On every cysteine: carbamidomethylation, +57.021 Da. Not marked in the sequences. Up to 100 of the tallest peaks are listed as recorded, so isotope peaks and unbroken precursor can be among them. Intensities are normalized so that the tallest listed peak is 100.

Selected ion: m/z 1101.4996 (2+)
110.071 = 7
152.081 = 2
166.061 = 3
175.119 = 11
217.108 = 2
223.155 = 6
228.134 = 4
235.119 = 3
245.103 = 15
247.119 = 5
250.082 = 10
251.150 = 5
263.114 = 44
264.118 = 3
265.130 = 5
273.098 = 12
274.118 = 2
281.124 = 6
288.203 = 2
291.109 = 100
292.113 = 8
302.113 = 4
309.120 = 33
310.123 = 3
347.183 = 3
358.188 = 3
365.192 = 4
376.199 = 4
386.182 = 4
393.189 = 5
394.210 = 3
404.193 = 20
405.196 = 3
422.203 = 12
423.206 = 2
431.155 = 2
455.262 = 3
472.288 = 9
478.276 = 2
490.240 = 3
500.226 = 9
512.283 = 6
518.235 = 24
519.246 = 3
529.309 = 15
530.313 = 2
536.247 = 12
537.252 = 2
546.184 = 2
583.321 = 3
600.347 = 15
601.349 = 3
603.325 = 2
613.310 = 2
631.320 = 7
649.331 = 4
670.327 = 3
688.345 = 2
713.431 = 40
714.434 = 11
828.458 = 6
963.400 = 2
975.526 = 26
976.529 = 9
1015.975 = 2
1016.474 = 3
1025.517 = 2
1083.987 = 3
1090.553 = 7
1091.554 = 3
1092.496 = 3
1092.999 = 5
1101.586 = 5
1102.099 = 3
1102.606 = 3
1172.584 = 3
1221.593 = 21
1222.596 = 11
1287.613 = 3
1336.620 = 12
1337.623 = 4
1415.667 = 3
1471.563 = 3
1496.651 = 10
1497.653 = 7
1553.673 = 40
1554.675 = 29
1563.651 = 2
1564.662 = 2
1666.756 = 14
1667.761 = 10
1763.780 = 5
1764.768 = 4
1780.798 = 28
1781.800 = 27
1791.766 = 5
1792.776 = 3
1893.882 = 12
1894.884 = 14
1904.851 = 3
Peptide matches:
- (ac)-EHINLGCDMDFDIAGPSIR | near certain, 99%
Backbone bonds with an ion: 17 of 18; Precursor neutral mass: 2200.985 Da; Residues whose order the peaks leave open: P16-S17
Peak annotations: y1 (175.119), y2 (288.203), y4 (472.288), y5 (529.309), y6 (600.347), y7 (713.431), y8 (828.458), y9 (975.526), y10 (1090.553), y11 (1221.593), y12 (1336.620), y13 (1496.651), y14 (1553.673), y15 (1666.756), y16 (1780.798), y17 (1893.882), y18++ (1015.975), b2 (309.120), b3 (422.203), b4 (536.247), b5 (649.331), y4-NH3 (455.262), y5-NH3 (512.283), y6-NH3 (583.321), y16-NH3 (1763.780), b2-H2O (291.109), b3-H2O (404.193), b4-H2O (518.235), b5-H2O (631.320), b6-H2O (688.345), b8-H2O (963.400), b12-H2O (1471.563), a2 (281.124), a3 (394.210), parent-H2O++ (1092.496), int HI-CO (223.155), int IN (228.134), int HI (251.150), int HIN (365.192), int HINL (478.276), H immonium (110.071), b2-H2O M+1 (292.113), b2 M+1 (310.123), b3-H2O M+1 (405.196), b3 M+1 (423.206), y5 M+1 (530.313), b4 M+1 (537.252), y6 M+1 (601.349), y7 M+1 (714.434), y9 M+1 (976.529), y18++ M+1 (1016.474), y10 M+1 (1091.554), parent-H2O++ M+1 (1092.999), y11 M+1 (1222.596), y12 M+1 (1337.623), y13 M+1 (1497.653), y14 M+1 (1554.675), y15 M+1 (1667.761), y16-NH3 M+1 (1764.768), y16 M+1 (1781.800), y17 M+1 (1894.884)

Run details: Biological source: Homo sapiens. Recorded for this sample: clinical group: histologically normal; time: adult; material: heart; extract: SDS-PAGE gel protein fractionation; method: gel fractionation, LTQ Orbitrap Elite; fraction: 15. Digestion protease: trypsin. Fragmentation mode: HCD.